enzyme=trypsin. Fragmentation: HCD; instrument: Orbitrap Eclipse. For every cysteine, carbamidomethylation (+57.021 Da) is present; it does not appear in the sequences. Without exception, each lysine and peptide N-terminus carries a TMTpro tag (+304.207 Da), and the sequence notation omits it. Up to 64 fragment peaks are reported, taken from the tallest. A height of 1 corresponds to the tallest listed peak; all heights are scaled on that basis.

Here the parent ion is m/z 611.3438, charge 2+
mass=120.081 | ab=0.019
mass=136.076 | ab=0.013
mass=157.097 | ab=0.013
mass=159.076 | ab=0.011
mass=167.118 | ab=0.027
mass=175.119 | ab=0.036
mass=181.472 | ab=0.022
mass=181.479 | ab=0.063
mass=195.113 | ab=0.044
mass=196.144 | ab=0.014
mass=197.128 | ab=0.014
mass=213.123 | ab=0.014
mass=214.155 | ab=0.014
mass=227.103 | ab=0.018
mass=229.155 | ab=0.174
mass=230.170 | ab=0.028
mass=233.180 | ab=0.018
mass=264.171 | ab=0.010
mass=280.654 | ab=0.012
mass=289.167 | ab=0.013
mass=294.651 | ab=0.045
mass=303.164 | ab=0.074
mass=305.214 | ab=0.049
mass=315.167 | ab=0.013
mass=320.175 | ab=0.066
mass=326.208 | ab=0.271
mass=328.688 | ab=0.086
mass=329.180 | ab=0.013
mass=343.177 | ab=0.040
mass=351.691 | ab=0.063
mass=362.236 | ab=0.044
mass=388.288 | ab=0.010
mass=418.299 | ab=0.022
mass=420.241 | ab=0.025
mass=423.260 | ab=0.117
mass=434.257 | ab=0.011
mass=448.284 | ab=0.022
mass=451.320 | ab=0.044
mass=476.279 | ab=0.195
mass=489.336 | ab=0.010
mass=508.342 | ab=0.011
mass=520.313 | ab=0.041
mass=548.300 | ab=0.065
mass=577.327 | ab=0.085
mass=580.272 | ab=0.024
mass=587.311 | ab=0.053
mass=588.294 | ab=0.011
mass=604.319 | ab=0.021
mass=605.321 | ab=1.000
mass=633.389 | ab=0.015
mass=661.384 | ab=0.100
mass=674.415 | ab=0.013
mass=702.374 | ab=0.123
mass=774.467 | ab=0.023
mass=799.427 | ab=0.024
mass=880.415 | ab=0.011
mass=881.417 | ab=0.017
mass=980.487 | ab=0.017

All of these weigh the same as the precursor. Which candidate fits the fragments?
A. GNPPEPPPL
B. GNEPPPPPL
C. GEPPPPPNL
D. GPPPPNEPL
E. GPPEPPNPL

(B)

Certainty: 0.99
Labelled peaks: 605.32 is b3; 326.21 is y3; 476.28 is b2; 229.16 is y2; 702.37 is b4; 423.26 is y4; 577.33 is a3; 587.31 is b3-18; 305.21 is intact tag; 195.11 is int(PP); 362.24 is b1; 520.31 is y5; 167.12 is int(PP-28); 799.43 is b5; 448.28 is a2; 227.10 is int(EP); 588.29 is b3-17